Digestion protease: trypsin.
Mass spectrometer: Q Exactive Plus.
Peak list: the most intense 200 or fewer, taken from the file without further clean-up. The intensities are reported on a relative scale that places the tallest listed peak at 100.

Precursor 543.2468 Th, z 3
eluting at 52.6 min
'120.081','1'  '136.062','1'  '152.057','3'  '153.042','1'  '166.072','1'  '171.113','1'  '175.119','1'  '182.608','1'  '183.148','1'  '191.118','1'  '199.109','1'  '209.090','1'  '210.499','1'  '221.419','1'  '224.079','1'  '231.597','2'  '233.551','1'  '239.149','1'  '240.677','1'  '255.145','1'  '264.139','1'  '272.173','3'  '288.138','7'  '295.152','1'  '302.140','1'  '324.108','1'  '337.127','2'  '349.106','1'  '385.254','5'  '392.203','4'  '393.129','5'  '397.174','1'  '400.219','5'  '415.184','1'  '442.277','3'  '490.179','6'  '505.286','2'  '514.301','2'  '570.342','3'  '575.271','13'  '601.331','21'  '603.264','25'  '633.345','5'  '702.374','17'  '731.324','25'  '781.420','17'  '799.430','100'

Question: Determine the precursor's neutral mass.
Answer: Neutral mass: 1626.719 Da; formula: (m/z − 1.00728) × 3.

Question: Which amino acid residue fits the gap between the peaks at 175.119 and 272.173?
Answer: The match is proline (P): gap 97.054, residue mass 97.053.

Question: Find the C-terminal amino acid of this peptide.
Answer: Arginine, R.

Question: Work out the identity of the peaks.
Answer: 175.12: y1 +R, 272.17: y2 +P, 385.25: y3 +I, 514.30: y4 +E, 601.33: y5 +S, 702.37: y6 +T, 799.43: y7 +P, 400.22: y7²⁺, 324.11: b2 +S(ph)R, 255.15: y2-NH3, 781.42: y7-H2O, 393.13: b3-H3PO4, 490.18: b4-H3PO4, 603.26: b5-H3PO4, 302.14: b5-H3PO4²⁺, 731.32: b6-H3PO4, 171.11: int(PT-CO), 199.11: int(PT), 415.18: int(PTSE)

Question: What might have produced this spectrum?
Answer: S(ph)RS(ph)PLQPTSEIPR
P(correct): 99%
Lower-ranked matches: -

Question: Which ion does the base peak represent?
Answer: Assignment for m/z 799.430: y7, i.e. the last 7 residues (PTSEIPR), charge 1+.

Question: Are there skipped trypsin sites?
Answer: 1, on the C-terminal side of R2.